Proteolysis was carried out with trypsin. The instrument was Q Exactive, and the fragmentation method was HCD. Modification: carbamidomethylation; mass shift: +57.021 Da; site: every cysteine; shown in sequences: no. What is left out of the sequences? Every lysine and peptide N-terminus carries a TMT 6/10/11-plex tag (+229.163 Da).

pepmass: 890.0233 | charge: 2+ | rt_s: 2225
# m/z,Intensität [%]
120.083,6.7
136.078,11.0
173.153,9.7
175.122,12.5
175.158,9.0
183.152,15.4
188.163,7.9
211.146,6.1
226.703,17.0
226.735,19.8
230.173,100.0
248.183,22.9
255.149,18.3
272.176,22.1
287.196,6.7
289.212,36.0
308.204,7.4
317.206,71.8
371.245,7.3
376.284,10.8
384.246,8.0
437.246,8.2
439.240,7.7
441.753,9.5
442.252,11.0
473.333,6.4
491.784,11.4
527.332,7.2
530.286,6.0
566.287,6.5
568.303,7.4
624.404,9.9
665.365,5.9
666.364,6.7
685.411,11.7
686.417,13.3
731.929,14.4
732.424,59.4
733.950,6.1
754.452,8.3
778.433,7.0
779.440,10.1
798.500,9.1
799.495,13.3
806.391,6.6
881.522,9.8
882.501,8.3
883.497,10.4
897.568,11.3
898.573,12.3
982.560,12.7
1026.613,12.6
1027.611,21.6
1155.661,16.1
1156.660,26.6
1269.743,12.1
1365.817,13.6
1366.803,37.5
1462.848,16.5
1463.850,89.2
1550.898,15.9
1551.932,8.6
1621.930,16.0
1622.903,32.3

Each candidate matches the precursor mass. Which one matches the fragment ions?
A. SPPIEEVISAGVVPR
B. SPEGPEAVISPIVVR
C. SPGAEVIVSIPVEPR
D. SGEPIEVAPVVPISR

Best fit: A
Per candidate, the matched b and y ions number 14 for A, 5 for B, 8 for C and 5 for D.

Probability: 0.99
Peak annotations:
y1 175.122
intact tag 230.173
y2-NH3 255.149
y2 272.176
a1 289.212
int PPI 308.204
b1 317.206
y3 371.245
int PPIE 437.246
y5 527.332
int PPIEE 566.287
int PIEEV 568.303
b4 624.404
int PPIEEV 665.365
y7 685.411
y14^2+ 731.929
y8 798.500
precursor-NH3^2+ 881.522
b6 882.501
y9 897.568
y9 isotope 898.573
y10 1026.613
y11 1155.661
y14 1462.848